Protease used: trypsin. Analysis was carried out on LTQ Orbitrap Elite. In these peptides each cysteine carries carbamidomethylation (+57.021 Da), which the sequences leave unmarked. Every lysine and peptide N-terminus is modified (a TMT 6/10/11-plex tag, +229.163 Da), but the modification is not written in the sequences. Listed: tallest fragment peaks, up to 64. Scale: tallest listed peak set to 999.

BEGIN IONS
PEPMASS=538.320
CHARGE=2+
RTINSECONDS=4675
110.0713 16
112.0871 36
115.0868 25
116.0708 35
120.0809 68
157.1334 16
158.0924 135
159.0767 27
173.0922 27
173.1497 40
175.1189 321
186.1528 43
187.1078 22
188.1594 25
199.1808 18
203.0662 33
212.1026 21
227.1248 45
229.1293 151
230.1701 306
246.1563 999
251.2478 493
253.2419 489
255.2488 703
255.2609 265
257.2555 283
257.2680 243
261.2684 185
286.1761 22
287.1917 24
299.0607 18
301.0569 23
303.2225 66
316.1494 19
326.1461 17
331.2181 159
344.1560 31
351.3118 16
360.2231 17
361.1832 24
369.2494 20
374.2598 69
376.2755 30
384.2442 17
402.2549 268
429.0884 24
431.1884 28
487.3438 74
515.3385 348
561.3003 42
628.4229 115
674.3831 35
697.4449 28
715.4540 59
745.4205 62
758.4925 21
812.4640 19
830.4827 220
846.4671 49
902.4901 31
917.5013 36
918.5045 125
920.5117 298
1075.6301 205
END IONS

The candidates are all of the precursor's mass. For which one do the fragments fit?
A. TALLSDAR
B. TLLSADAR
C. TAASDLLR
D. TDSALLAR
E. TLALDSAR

Answer: A
Matching b and y ions: 12 for A, 7 for B, 5 for C, 5 for D and 8 for E.

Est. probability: 0.99
Marked peaks:
y1 +R: 175.1189
y2 +A: 246.1563
y3 +D: 361.1832
y5 +LS: 561.3003
y6 +L: 674.3831
y7 +A: 745.4205
b1 +T: 331.2181
b2 +A: 402.2549
b3 +L: 515.3385
b4 +L: 628.4229
b5 +S: 715.4540
b6 +D: 830.4827
y1-NH3: 158.0924
y2-NH3: 229.1293
y3-NH3: 344.1560
y4-NH3: 431.1884
b2-H2O: 384.2442
b5-H2O: 697.4449
b6-H2O: 812.4640
a1: 303.2225
a2: 374.2598
a3: 487.3438
prec: 1075.6301
int SD: 203.0662
int LSD: 316.1494
immonium R-NH3: 112.0871
cleaved tag: 230.1701